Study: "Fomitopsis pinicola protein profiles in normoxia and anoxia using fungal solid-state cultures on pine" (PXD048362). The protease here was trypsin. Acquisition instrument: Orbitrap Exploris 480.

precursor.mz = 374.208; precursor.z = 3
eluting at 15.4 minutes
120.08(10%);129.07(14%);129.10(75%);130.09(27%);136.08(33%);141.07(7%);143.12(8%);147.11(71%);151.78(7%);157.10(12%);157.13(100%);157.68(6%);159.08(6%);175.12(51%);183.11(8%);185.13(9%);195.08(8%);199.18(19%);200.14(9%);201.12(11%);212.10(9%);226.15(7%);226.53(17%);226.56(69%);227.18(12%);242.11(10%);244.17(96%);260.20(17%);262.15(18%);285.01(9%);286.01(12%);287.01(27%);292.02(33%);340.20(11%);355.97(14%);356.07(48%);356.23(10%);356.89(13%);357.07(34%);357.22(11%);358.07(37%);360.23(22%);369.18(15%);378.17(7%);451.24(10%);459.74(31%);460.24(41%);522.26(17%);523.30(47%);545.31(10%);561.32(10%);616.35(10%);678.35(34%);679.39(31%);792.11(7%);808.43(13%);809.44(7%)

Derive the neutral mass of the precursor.
Take the m/z, subtract 1.00728, multiply what remains by 3, and you get 1119.602 Da.

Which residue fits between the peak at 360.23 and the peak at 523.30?
The gap comes to 163.07. The residue that fits is tyrosine (Y), residue mass 163.06.

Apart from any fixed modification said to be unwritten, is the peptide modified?
None.

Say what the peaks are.
136.08  immonium Y
157.13  a2
175.12  y1
185.13  b2
262.15  y4^2
340.20  y6^2
360.23  y3
459.74  y8-H2O^2
460.24  y8-NH3^2
523.30  y4
679.39  y6
808.43  y7

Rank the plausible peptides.
AIQEGVYGKR (high)